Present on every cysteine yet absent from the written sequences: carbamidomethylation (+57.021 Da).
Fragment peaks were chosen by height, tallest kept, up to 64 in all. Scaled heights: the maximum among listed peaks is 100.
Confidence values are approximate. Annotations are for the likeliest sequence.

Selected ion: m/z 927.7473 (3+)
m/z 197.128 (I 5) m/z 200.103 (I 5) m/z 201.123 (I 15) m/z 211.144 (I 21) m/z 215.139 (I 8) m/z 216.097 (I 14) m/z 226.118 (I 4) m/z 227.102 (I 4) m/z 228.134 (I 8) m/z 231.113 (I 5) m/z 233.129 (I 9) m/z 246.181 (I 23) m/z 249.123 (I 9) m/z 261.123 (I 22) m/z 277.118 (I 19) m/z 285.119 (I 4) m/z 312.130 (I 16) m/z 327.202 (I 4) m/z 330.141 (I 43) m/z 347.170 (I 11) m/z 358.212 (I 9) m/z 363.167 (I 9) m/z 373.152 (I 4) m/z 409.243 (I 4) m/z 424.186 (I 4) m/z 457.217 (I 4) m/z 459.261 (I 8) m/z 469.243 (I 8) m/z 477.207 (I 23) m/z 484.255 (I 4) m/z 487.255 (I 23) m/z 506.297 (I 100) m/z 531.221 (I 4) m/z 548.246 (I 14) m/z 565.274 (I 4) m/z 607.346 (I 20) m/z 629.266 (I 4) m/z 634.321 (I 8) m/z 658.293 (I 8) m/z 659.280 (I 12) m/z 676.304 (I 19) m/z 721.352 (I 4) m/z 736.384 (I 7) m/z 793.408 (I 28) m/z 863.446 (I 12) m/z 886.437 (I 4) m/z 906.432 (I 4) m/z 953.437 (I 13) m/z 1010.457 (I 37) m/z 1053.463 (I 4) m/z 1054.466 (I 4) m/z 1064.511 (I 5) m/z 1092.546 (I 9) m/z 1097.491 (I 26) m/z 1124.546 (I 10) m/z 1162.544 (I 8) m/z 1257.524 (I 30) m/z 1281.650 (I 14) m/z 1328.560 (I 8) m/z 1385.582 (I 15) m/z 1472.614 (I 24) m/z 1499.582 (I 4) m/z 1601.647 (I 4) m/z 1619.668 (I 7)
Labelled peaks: {"y2+": 246.18, "y3+": 409.24, "y4+": 506.30, "y5+": 607.35, "y6+": 736.38, "y7+": 793.41, "y8+": 953.44, "y9+": 1010.46, "y10+": 1097.49, "y11+": 1257.52, "y11++": 629.27, "y12+": 1328.56, "y13+": 1385.58, "y14+": 1472.61, "y15+": 1619.67, "y19++": 1053.46, "b3+": 330.14, "b4+": 477.21, "b5+": 548.25, "b6+": 676.30, "b8+": 886.44, "b10+": 1162.54, "b3-H2O+": 312.13, "b5-NH3+": 531.22, "b6-H2O+": 658.29, "b6-NH3+": 659.28, "int(AQ)": 200.10, "int(PL)": 211.14, "int(SQ)": 216.10, "int(QP)": 226.12, "int(PY-CO)": 233.13, "int(FE-CO)": 249.12, "int(PY)": 261.12, "int(FE)": 277.12, "int(QFA)": 347.17, "int(PLF)": 358.21, "int(SQF)": 363.17, "int(FEF)": 424.19, "int(PLFE)": 487.26, "int(PLFEF)": 634.32, "int(PLFEFS)": 721.35}
Likeliest peptide: NSQFAQPLFEFSGACSGCGETPYVK, probability 99%
Modifications: only the fixed ones
Formula: C122H177N31O40S2
Theoretical neutral mass: 2780.2211 Da
Mass error: -0.4 ppm
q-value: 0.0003
Measured neutral mass: 2780.220 Da

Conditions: The protein sample was treated with trypsin for digestion. These spectra were measured on Q Exactive HF.